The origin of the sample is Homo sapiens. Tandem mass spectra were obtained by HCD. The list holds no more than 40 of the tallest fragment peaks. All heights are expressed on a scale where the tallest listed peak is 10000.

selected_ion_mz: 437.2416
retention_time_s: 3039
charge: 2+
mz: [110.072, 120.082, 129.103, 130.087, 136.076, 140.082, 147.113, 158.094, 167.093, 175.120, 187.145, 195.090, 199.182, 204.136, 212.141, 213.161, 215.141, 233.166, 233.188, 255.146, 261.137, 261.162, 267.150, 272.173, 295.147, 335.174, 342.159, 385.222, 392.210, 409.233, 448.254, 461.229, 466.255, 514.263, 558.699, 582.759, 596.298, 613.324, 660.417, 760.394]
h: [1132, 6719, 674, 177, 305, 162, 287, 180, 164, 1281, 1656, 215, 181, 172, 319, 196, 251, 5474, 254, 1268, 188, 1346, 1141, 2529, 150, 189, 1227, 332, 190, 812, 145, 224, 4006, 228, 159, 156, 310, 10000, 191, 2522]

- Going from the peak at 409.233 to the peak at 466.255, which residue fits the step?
  The gap comes to 57.022. The residue that fits is glycine (G), residue mass 57.021.

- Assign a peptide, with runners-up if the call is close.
  IFFGHPR
P(correct): 0.99

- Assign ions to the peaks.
  110.07 = immonium H | 120.08 = immonium F | 158.09 = y1-NH3 | 167.09 = int(GH-CO) | 175.12 = y1 | 195.09 = int(GH) | 233.17 = a2 | 255.15 = y2-NH3 | 261.16 = b2 | 267.15 = int(FF-CO) | 272.17 = y2 | 295.15 = int(FF) | 342.16 = int(FGH) | 392.21 = y3-NH3 | 409.23 = y3 | 466.26 = y4 | 596.30 = y5-NH3 | 613.32 = y5 | 760.39 = y6

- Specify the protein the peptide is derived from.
  Kelch repeat and BTB domain-containing protein 6 (KBTBD6, Q86V97), residues 347 to 353 (not unique: other genes encoding it, 1).